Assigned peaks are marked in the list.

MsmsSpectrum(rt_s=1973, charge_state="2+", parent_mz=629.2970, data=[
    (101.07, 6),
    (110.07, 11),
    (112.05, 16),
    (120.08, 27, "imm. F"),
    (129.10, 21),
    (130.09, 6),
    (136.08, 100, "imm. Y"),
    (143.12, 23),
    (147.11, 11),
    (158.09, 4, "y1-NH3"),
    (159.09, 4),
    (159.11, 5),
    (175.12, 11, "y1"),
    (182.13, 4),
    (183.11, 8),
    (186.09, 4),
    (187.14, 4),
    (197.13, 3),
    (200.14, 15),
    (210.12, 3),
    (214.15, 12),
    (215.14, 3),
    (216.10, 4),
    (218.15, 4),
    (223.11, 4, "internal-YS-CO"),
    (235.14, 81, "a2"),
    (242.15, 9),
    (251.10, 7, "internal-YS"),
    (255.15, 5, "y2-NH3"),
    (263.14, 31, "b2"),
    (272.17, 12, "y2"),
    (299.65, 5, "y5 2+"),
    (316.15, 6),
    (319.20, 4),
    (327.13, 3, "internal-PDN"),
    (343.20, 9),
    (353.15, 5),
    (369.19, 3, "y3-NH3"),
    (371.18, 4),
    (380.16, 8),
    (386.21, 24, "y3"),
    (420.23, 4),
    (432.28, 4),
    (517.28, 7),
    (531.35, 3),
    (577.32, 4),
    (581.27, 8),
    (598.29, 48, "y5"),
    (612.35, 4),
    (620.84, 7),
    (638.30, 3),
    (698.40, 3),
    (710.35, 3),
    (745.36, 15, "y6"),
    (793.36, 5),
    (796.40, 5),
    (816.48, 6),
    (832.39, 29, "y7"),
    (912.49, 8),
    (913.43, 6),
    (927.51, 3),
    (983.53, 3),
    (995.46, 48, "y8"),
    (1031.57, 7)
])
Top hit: YVYSFPDNPR, high, 99%
Formula: C59H80N14O17
Precursor mass error: -2.5 ppm
Share of listed intensity explained: 60%
Bonds covered: 7 of 9
Protein's organism: Homo sapiens
Precursor neutral mass: 1256.579 Da
Likely interfering peptide: QVSQGLDVLTAK, charge 2, m/z 629.85; its peaks: y1 at 147.11, y2 at 218.15, y3 at 319.20, y4 at 432.28, y5 at 531.35, y8 at 816.48, y10 at 1031.57

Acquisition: The origin of the sample is Homo sapiens. Experimental condition: run type: fraction series; strain: MHCC97H; material: cells; health: hepatocellular carcinoma; method: Q Exactive, data-dependent LC-MS/MS. The data were collected using HCD fragmentation.